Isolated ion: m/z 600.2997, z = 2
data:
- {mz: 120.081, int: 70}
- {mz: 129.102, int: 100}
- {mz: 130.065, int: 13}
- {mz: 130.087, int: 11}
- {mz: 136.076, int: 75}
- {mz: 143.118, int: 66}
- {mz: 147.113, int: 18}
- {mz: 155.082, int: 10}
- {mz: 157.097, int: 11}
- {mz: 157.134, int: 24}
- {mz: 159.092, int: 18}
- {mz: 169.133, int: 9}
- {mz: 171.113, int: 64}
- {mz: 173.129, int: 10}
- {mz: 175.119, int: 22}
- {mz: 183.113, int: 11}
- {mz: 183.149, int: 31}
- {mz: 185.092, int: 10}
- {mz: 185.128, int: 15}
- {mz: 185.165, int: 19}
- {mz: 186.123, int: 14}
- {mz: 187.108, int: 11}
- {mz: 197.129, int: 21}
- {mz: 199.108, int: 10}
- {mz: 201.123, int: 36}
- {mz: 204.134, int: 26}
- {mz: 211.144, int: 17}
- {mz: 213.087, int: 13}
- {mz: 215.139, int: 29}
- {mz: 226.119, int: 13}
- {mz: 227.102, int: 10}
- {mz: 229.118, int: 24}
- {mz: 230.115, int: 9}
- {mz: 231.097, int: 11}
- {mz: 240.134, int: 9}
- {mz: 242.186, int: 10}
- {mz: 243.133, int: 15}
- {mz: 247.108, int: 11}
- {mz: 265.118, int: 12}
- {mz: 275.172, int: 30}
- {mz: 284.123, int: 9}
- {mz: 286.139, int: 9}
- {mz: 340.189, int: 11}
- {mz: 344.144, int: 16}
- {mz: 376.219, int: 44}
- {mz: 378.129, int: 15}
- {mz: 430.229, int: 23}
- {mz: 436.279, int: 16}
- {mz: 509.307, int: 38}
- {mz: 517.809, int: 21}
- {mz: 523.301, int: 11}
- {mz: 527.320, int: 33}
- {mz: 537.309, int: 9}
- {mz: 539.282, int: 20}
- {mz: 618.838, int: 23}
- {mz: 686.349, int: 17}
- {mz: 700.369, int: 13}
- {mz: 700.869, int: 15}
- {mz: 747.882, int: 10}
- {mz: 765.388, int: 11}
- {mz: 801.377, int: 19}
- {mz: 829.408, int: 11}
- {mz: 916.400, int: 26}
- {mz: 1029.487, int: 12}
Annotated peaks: y1 147.113, y2 204.134, y3 275.172, y4 376.219, y5 539.282, y6 686.349, y7 801.377, y8 916.400, y9 1029.487, b2 171.113, y1-H2O 129.102, y1-NH3 130.087, y2-H2O 186.123, y2-NH3 187.108, a2 143.118, int. TAG 230.115, int. LDD 344.144, int. DDF 378.129, F immonium 120.081, Y immonium 136.076
Putative peptide: VALDDFYTAGK, 0.99
Mods: none
Chemical formula: C55H82N12O18
Calculated mass: 1198.5870 Da
Matched intensity: 48%
Observed mass: 1198.585 Da

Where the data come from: Live conidia washed in ammonium bicarbonate, shaved with trypsin for 5 min, filtered and dried; secreted proteins purified by C4 SPE and digested. Nano-RSLC C18 reversed-phase, Q Exactive Plus/HF, positive mode, Top10 DDA with HCD. Recorded for this sample: organism: Alternaria alternata; material: resting conidia. Proteins were subjected to digestion with trypsin.